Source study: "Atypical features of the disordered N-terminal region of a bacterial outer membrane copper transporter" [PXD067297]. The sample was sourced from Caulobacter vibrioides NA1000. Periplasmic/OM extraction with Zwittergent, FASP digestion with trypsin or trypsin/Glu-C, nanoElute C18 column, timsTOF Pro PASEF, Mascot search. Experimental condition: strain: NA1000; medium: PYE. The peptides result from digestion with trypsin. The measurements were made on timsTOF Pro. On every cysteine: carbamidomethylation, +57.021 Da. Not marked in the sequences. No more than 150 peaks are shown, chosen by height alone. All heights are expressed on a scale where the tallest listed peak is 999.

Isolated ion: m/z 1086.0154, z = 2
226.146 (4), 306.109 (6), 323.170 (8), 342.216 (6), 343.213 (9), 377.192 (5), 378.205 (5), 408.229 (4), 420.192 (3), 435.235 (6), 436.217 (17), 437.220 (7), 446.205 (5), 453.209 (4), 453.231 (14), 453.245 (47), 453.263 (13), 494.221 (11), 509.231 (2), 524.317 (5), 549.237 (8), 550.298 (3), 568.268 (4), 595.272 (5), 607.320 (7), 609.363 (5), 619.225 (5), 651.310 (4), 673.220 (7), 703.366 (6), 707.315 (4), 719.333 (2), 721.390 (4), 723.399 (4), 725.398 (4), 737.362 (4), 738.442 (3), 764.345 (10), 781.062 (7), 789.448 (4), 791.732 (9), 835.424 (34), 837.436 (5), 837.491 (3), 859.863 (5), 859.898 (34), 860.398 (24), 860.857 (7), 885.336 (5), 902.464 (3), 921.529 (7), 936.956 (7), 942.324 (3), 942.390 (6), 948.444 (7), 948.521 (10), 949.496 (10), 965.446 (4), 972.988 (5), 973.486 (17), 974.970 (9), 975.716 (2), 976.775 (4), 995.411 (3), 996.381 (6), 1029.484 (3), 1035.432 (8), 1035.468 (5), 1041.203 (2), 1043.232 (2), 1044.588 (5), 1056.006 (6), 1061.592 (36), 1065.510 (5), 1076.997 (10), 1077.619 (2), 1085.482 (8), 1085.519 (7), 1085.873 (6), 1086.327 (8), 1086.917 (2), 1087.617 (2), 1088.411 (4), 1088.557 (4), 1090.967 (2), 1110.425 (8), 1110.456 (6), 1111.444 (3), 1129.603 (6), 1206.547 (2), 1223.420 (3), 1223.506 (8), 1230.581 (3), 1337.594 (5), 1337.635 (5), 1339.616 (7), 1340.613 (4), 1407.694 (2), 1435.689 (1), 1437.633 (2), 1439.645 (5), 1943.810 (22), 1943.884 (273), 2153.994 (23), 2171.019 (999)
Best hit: LNPQPGEVIIDCAGGTGDMAR - highly likely, 90%
Mods: only the fixed ones
Calculated monoisotopic mass: 2170.0147 Da
Mass error: +0.7 ppm
Intensity explained: 78%
Protein: Ubiquinone/menaquinone biosynthesis C-methyltransferase UbiE (ubiE, B8GVY5)
Location: 56-76
Species: Caulobacter vibrioides
Order taken from the database: P3-Q4, C12-A13, G15-T16, G17-D18, M19-R21
Matched peaks:
323.170,PQP internal
377.192,y3
435.235,b4-18
436.217,b4-17
437.220,b4-17 isotope
453.245,b4
509.231,PQPGE internal
549.237,y5
550.298,b5
607.320,b6
609.363,PGEVII internal
707.315,y7
719.333,b7-17
764.345,y8
835.424,b8
859.898,y17^2
860.398,y17^2 isotope
948.521,b9
995.411,y10
1029.484,y20^2
1044.588,b10-17
1061.592,b10
1076.997,precursor-18^2
1110.425,y11
1223.506,y12
1407.694,b13
1435.689,y14
1943.884,y19
2171.019,precursor